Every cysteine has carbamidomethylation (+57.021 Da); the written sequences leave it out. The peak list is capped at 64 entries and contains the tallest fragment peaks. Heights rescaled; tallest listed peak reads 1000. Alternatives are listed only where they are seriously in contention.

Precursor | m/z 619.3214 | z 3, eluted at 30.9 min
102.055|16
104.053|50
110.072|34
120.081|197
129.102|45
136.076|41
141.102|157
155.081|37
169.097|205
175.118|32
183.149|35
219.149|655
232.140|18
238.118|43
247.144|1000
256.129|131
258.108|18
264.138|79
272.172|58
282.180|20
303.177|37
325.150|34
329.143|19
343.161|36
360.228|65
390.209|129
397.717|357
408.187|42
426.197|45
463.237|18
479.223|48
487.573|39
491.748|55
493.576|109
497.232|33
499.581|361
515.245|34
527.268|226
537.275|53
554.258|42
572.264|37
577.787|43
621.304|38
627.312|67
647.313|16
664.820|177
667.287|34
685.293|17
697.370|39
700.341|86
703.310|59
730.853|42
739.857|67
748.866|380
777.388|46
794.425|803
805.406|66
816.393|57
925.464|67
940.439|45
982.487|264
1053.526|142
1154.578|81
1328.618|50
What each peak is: 175.12 (y1 +R), 232.14 (y2 +G), 303.18 (y3 +A), 390.21 (y4 +S), 527.27 (y5 +H), 264.14 (y5 2+), 697.37 (y7 +GI), 794.43 (y8 +P), 397.72 (y8 2+), 925.46 (y9 +M), 463.24 (y9 2+), 982.49 (y10 +G), 491.75 (y10 2+), 1053.53 (y11 +A), 1154.58 (y12 +T), 577.79 (y12 2+), 621.30 (y13 2+ +S), 664.82 (y14 2+ +S), 700.34 (y15 2+ +A), 748.87 (y16 2+ +P), 499.58 (y16 3+), 805.41 (y17 2+ +L), 537.28 (y17 3+), 247.14 (b2 +VF), 360.23 (b3 +L), 777.39 (b16 2+), 739.86 (y16-H2O 2+), 219.15 (a2), 141.10 (int. PA-CO), 155.08 (int. PG), 169.10 (int. PA), 238.12 (int. PAS-H2O), 256.13 (int. PAS), 282.18 (int. LPA), 343.16 (int. PASS), 515.25 (int. PASSTA), 104.05 (immonium M), 110.07 (immonium H), 120.08 (immonium F)
First choice: VFLPASSTAGMPGIHSAGR (confidence 99%)
Formula: C81H130N24O24S | Precursor error: +0.7 ppm | Explained intensity: 86% | Backbone bonds with an ion: 16 of 18 | Observed mass: 1854.942 Da | Order taken from the database: V1-F2, G13-I14

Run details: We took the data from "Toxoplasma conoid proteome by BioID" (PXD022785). Species sampled: Toxoplasma gondii RH. Experimental condition: strain: RH Δku80 TATi; material: tachyzoites; treatment: biotin; dose: 150 µM; time: 24 h; medium: ED1 medium in human foreskin fibroblasts; extract: streptavidin pulldown. Peptides were generated by digestion with trypsin. Data acquired on Q Exactive.